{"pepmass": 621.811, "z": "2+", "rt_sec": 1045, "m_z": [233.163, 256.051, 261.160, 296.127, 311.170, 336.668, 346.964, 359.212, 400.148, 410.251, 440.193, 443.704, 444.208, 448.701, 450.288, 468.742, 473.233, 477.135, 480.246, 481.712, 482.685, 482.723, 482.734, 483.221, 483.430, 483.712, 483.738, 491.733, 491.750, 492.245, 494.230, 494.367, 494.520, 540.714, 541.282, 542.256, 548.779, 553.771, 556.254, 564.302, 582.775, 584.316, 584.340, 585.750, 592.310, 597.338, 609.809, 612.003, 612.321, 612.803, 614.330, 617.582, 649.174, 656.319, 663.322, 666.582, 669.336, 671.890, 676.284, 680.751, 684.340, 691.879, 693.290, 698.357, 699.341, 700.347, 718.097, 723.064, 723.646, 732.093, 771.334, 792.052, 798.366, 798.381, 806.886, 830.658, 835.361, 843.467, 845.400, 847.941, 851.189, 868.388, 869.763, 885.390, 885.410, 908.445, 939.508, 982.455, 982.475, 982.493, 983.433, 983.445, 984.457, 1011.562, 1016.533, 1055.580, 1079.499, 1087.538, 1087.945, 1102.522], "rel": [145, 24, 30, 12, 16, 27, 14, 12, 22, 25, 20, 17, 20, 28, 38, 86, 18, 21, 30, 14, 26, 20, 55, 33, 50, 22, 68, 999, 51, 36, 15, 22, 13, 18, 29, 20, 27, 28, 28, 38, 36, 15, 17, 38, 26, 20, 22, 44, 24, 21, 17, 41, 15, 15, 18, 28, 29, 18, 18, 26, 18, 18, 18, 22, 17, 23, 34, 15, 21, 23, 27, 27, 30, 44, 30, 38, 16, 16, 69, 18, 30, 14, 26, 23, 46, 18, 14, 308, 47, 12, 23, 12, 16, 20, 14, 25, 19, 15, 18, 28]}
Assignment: FLPSELRDEH, probability 99%
Modified residues: none | Share of listed intensity explained: 45% | Protein match: Talin-1 (Tln1, P26039) | Observed mass: 1241.607 Da | Residues whose order the peaks leave open: F1-L2, D8-E9
Fragment annotation: a2 = 233.16 | b2 = 261.16 | y3 = 400.15 | y8-H2O++ = 482.72 | y8-NH3++ = 483.22 | y8++ = 491.73 | y4 = 556.25 | precursor-H2O++ = 612.80 | y5 = 669.34 | y6 = 798.38 | b7 = 843.47 | y7-NH3 = 868.39 | y7 = 885.41 | y8 = 982.46 | b9 = 1087.54

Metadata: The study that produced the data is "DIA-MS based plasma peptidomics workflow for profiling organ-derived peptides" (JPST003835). Species of origin: Mus musculus. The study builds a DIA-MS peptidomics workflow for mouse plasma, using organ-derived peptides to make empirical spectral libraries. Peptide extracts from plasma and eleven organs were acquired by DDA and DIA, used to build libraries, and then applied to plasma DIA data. Conditions of this sample: material: kidney; extract: endogenous peptide extract. Which protease was used? None; the peptides were measured undigested. What were the spectra measured on? timsTOF HT.